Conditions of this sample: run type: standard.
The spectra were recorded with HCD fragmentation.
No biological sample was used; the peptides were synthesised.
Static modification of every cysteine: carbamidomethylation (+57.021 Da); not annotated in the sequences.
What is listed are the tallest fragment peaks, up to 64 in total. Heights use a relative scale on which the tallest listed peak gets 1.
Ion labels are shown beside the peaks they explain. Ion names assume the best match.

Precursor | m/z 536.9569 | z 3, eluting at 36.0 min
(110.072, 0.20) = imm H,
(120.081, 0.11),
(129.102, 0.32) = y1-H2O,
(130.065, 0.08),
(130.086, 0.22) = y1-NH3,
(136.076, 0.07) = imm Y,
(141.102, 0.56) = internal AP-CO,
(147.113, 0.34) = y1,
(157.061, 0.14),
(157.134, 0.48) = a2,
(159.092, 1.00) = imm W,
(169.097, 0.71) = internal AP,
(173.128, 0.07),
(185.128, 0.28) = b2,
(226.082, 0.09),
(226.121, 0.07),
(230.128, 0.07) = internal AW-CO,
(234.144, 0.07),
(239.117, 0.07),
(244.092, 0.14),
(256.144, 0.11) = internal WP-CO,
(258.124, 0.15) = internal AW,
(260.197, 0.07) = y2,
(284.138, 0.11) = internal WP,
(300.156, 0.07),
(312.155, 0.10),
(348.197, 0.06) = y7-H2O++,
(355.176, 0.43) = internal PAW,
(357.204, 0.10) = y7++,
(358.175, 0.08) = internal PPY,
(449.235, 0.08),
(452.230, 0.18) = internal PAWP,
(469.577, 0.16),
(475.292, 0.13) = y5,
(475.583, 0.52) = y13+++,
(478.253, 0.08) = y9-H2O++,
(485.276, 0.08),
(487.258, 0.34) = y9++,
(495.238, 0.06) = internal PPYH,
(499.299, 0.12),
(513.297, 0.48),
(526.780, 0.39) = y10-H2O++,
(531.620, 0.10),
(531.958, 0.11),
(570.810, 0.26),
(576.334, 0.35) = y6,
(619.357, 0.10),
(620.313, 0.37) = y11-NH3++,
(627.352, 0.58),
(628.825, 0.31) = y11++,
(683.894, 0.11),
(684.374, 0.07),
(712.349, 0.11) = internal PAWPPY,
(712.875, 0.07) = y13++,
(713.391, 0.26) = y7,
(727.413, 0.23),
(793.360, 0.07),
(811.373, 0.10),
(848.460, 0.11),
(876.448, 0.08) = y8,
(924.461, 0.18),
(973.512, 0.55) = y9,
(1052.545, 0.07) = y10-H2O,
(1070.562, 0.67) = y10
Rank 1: LAPAWPPYHTGGTIK
Confidence: confident
Monoisotopic mass: 1607.8460 Da; Precursor mass error: +1.8 ppm; Cleavages seen: 10 of 14; Neutral mass: 1607.849 Da; Stretches of unproven order: L1-A2, P3-A4, G11-T13